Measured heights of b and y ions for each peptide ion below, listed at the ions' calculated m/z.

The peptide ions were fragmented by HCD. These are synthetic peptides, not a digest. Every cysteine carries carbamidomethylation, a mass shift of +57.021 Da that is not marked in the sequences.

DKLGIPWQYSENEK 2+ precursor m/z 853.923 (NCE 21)
m/z: 527.319; I: 82; ann: b(5)
m/z: 796.409; I: 18; ann: y(13)++
m/z: 1180.527; I: 100; ann: y(9)
m/z: 1350.632; I: 9; ann: y(11)

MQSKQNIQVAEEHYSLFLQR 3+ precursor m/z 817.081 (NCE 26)
m/z: 260.106; I: 50; ann: b(2)
m/z: 532.288; I: 50; ann: y(8)++
m/z: 762.367; I: 25; ann: b(13)++
m/z: 763.446; I: 50; ann: y(6)
m/z: 923.976; I: 25; ann: y(15)++
m/z: 926.509; I: 50; ann: y(7)
m/z: 988.005; I: 50; ann: y(16)++
m/z: 1095.569; I: 100; ann: y(18)++

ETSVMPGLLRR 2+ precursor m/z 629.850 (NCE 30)
m/z: 175.119; I: 51; ann: y(1)
m/z: 231.098; I: 9; ann: b(2)
m/z: 318.130; I: 17; ann: b(3)
m/z: 356.235; I: 38; ann: y(6)++
m/z: 417.198; I: 20; ann: b(4)
m/z: 421.755; I: 20; ann: y(7)++
m/z: 471.289; I: 4; ann: y(8)++
m/z: 514.805; I: 23; ann: y(9)++
m/z: 565.329; I: 100; ann: y(10)++
m/z: 711.462; I: 76; ann: y(6)
m/z: 842.503; I: 22; ann: y(7)
m/z: 1028.603; I: 9; ann: y(9)
m/z: 1084.582; I: 21; ann: b(10)

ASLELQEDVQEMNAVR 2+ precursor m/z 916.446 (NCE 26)
m/z: 175.119; I: 22; ann: y(1)
m/z: 272.160; I: 7; ann: b(3)
m/z: 345.224; I: 15; ann: y(3)
m/z: 401.203; I: 48; ann: b(4)
m/z: 459.267; I: 33; ann: y(4)
m/z: 514.287; I: 30; ann: b(5)
m/z: 590.308; I: 33; ann: y(5)
m/z: 642.346; I: 19; ann: b(6)
m/z: 716.348; I: 7; ann: y(12)++
m/z: 719.350; I: 44; ann: y(6)
m/z: 771.388; I: 7; ann: b(7)
m/z: 847.409; I: 67; ann: y(7)
m/z: 886.415; I: 15; ann: b(8)
m/z: 946.477; I: 37; ann: y(8)
m/z: 985.484; I: 7; ann: b(9)
m/z: 1061.504; I: 63; ann: y(9)
m/z: 1190.547; I: 100; ann: y(10)
m/z: 1318.606; I: 85; ann: y(11)
m/z: 1431.690; I: 41; ann: y(12)

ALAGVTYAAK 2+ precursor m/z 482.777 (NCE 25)
m/z: 185.128; I: 48; ann: b(2)
m/z: 218.150; I: 2; ann: y(2)
m/z: 256.166; I: 7; ann: b(3)
m/z: 289.187; I: 2; ann: y(3)
m/z: 313.187; I: 2; ann: b(4)
m/z: 326.687; I: 1; ann: y(6)++
m/z: 390.716; I: 4; ann: y(8)++
m/z: 412.255; I: 1; ann: b(5)
m/z: 447.258; I: 4; ann: y(9)++
m/z: 452.250; I: 5; ann: y(4)
m/z: 553.298; I: 15; ann: y(5)
m/z: 652.366; I: 5; ann: y(6)
m/z: 709.388; I: 37; ann: y(7)
m/z: 780.425; I: 100; ann: y(8)
m/z: 893.509; I: 1; ann: y(9)

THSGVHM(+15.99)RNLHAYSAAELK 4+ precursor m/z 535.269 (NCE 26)
m/z: 147.113; I: 12; ann: y(1)
m/z: 239.114; I: 40; ann: b(2)
m/z: 260.197; I: 37; ann: y(2)
m/z: 326.146; I: 3; ann: b(3)
m/z: 391.208; I: 2; ann: y(7)++
m/z: 429.544; I: 27; ann: b(11)+++
m/z: 453.223; I: 20; ann: b(12)+++
m/z: 495.256; I: 2; ann: y(9)++
m/z: 507.577; I: 11; ann: b(13)+++
m/z: 536.588; I: 6; ann: b(14)+++
m/z: 560.267; I: 9; ann: b(15)+++
m/z: 575.283; I: 6; ann: b(10)++
m/z: 583.946; I: 11; ann: b(16)+++
m/z: 604.977; I: 9; ann: y(16)+++
m/z: 618.346; I: 25; ann: y(6)
m/z: 626.960; I: 27; ann: b(17)+++
m/z: 633.988; I: 100; ann: y(17)+++
m/z: 643.812; I: 14; ann: b(11)++
m/z: 679.331; I: 5; ann: b(12)++
m/z: 679.674; I: 3; ann: y(18)+++
m/z: 760.862; I: 3; ann: b(13)++
m/z: 781.409; I: 16; ann: y(7)
m/z: 839.897; I: 1; ann: b(15)++
m/z: 852.446; I: 12; ann: y(8)
m/z: 875.416; I: 7; ann: b(16)++
m/z: 939.937; I: 10; ann: b(17)++

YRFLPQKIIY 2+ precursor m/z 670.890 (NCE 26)
m/z: 182.081; I: 2; ann: y(1)
m/z: 295.165; I: 12; ann: y(2)
m/z: 320.172; I: 2; ann: b(2)
m/z: 403.221; I: 1; ann: b(6)++
m/z: 408.249; I: 2; ann: y(3)
m/z: 467.269; I: 10; ann: b(7)++
m/z: 523.811; I: 100; ann: b(8)++
m/z: 536.344; I: 2; ann: y(4)
m/z: 580.353; I: 84; ann: b(9)++
m/z: 589.358; I: 4; ann: y(9)++
m/z: 677.377; I: 2; ann: b(5)
m/z: 761.456; I: 6; ann: y(6)
m/z: 805.436; I: 23; ann: b(6)
m/z: 933.531; I: 21; ann: b(7)
m/z: 1046.615; I: 14; ann: b(8)